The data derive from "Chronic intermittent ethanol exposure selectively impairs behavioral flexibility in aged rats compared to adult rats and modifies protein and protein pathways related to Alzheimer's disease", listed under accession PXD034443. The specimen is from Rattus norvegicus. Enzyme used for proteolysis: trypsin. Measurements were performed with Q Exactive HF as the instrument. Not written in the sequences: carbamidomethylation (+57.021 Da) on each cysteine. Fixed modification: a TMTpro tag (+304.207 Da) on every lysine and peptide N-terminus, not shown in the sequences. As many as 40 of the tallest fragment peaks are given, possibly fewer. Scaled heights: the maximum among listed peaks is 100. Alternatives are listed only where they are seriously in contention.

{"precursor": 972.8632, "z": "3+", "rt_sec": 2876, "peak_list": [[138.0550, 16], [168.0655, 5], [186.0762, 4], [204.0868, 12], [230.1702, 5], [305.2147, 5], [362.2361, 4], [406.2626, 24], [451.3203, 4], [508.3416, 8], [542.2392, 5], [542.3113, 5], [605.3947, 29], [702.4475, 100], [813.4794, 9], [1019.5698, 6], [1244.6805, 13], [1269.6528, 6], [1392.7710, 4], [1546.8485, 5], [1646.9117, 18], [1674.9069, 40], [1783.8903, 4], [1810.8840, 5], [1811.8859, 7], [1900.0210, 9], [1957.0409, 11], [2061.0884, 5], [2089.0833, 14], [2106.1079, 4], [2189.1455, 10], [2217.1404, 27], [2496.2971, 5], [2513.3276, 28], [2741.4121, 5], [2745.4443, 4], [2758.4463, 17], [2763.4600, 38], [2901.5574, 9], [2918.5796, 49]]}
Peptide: TPPQRPAPQGGPGQPQGMQPPGK, probability 90%
Chemical formula: C115[13C]14H208N34[15N]4O36S; Mass error: -0.3 ppm; Explained intensity: 33%; Bond coverage: 6 of 22; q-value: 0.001; Taxon: Rattus norvegicus; Observed mass: 2915.568 Da
Marked peaks: 451.32 -> y1; 508.34 -> y2; 605.39 -> y3; 702.45 -> y4; 2189.15 -> y19; 406.26 -> b1; 813.48 -> y5-NH3; 542.24 -> int. PQGMQ; 305.21 -> tag ion